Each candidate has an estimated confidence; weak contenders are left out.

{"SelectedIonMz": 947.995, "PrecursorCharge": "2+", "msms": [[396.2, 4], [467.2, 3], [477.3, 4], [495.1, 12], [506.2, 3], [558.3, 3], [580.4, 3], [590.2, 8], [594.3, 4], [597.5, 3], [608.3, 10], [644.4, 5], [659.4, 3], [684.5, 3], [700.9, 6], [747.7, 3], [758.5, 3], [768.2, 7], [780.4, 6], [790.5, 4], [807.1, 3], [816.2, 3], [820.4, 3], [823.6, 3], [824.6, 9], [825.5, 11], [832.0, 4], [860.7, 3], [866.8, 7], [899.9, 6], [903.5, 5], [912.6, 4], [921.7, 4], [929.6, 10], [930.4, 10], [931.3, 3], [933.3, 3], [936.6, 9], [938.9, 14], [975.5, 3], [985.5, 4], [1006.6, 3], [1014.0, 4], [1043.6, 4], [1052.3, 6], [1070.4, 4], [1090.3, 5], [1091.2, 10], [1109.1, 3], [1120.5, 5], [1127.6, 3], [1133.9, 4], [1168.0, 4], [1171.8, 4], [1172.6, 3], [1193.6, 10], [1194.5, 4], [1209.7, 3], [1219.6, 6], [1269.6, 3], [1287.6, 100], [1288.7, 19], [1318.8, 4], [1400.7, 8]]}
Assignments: 558.3 is y6; 825.5 is y9 +GPI; 1043.6 is y11 +SM; 1287.6 is y13 +PF; 644.4 is y13^2; 1400.7 is y14 +I; 700.9 is y14^2; 832.0 is y16^2 +YV; 396.2 is b3 +TMY; 495.1 is b4 +V; 608.3 is b5 +I; 1269.6 is y13-18; 477.3 is b4-18; 590.2 is b5-18; 467.2 is a4; 938.9 is precursor-18^2; 1288.7 is y13+i
Call: TMYVIPFSMGPIGGPLSK [0.90]
PTMs: none | Chemical formula: C88H139N19O23S2

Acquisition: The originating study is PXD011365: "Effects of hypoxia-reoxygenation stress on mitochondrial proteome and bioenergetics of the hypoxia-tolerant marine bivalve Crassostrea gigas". The sample was obtained from Magallana gigas. Sample conditions: material: gill mitochondria; extract: phosphoprotein-enriched mitochondrial proteins. Peptides were generated by digestion with trypsin. MS2 resolution: low (0.5 m/z tolerance).